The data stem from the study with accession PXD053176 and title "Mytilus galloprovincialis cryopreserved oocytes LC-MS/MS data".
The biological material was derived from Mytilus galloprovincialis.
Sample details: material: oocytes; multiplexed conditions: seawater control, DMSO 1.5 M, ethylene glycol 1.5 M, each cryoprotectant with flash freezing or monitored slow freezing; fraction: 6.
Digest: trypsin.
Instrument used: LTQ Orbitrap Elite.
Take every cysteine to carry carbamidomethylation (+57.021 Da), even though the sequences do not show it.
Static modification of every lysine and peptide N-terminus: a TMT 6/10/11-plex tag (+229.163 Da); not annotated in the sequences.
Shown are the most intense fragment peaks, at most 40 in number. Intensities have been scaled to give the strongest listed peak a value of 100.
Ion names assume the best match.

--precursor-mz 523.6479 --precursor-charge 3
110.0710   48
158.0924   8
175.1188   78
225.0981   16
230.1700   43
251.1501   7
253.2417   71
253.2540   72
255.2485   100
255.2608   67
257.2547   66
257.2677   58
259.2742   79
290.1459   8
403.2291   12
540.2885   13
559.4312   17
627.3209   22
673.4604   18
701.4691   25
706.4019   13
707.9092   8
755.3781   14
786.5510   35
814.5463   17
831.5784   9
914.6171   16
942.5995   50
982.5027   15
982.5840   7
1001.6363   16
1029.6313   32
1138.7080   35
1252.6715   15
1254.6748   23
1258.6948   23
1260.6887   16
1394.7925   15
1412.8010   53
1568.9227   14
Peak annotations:
ion	m/z
y1	175.1188
b4	942.5995
imm. H	110.0710
whole tag	230.1700
a3	786.5510
b5	1029.6313
b2	701.4691
y5	627.3209
a1	559.4312
b3	814.5463
a4	914.6171
y8	982.5027
p	1568.9227
y6	755.3781
y4	540.2885
y3	403.2291
y2	290.1459
y1-NH3	158.0924
Peptide call: KNLQSHLDR 0.99
Molecular formula: C62[13C]8H119N19[15N]2O19 | Calculated monoisotopic mass: 1567.9200 Da | Precursor mass error: +1.2 ppm | Explained intensity: 37% | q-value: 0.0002 | Neutral mass: 1567.922 Da | Residues whose order the peaks leave open: none